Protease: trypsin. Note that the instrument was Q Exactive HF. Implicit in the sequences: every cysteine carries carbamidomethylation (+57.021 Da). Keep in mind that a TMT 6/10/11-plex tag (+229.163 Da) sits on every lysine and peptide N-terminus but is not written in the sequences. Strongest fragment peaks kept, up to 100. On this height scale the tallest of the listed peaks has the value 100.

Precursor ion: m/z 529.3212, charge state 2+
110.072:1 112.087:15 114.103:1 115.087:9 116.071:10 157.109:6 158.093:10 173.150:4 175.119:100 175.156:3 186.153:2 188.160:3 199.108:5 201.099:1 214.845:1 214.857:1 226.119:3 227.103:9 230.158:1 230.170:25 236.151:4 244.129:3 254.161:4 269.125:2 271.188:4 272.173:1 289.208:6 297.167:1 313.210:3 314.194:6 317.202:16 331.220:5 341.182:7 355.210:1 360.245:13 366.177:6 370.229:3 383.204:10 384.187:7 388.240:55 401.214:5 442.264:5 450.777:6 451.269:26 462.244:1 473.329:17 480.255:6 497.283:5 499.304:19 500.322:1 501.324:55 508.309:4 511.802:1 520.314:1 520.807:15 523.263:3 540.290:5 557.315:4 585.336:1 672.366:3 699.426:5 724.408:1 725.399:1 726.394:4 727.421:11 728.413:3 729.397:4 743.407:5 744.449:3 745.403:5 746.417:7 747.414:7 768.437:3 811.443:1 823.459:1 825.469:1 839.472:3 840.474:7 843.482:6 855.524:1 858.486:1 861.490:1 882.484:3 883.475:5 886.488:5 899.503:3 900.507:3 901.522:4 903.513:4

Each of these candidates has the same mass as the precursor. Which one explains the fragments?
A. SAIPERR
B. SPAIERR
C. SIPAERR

Candidate A.

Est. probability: 0.90
Peak identities: y1 = 175.119, y2 = 331.220, y4 = 557.315, b1 = 317.202, b2 = 388.240, b3 = 501.324, b5 = 727.421, b6²⁺ = 442.264, y1-H2O = 157.109, y1-NH3 = 158.093, y2-H2O = 313.210, y2-NH3 = 314.194, y4-NH3 = 540.290, y6-NH3 = 724.408, b2-H2O = 370.229, a1 = 289.208, a2 = 360.245, a3 = 473.329, a5 = 699.426, prec-H2O²⁺ = 520.314, prec-NH3²⁺ = 520.807, int. PE-CO = 199.108, int. PE = 227.103, int. PER = 383.204, immonium R-NH3 = 112.087, intact tag = 230.170